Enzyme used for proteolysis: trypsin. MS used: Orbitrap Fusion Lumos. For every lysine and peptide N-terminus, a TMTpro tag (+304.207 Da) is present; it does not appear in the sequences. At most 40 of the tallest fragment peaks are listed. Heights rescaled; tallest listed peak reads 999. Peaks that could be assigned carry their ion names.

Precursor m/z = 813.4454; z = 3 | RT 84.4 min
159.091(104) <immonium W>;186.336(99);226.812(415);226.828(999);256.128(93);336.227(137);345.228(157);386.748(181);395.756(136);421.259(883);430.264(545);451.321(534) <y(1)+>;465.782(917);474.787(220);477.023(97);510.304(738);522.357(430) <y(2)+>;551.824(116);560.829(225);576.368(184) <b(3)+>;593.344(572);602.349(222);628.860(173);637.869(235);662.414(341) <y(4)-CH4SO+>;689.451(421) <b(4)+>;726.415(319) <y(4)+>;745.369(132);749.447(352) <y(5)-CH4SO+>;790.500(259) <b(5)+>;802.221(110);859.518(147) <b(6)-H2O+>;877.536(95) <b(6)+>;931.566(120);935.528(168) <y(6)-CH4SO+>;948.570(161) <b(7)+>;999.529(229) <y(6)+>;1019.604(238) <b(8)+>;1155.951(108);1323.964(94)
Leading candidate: GITITSAATTAFWSGM(ox)AK
P(correct): 99%
Modified residues: oxidation on M16
Formula: C97[13C]14H178N22[15N]4O32S
Calculated monoisotopic mass: 2437.3172 Da
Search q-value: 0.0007
Measured neutral mass: 2437.314 Da
Order not shown by the fragments: G1-T3, T9-F12, W13-S14, G15-M16